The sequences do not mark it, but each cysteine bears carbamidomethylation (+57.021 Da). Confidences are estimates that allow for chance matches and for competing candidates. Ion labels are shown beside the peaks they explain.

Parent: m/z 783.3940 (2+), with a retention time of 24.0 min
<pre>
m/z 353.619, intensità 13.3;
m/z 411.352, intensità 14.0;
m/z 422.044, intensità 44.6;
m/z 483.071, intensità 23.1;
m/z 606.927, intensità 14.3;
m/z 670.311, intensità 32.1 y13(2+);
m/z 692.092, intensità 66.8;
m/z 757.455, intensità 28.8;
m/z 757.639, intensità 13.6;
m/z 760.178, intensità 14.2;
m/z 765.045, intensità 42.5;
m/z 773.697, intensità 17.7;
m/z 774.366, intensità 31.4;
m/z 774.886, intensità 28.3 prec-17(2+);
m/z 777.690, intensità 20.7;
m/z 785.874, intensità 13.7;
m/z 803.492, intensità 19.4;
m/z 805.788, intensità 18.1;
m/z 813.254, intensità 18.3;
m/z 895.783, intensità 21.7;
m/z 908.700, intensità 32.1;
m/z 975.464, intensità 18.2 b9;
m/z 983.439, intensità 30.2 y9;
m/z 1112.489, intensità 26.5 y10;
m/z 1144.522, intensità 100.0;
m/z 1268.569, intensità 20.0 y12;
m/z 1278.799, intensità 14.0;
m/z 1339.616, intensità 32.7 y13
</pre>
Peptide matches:
1) IIAGVENYDSGNVSK - probable
Modifications: none
Molecular formula: C67H108N18O25
Explained intensity: 24%
Order taken from the database: G4-V5, N7-D9, S10-K15

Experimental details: Organism(s): Staphylococcus aureus. Digestion was done with trypsin. Instrument: LTQ Orbitrap; fragmentation: CID.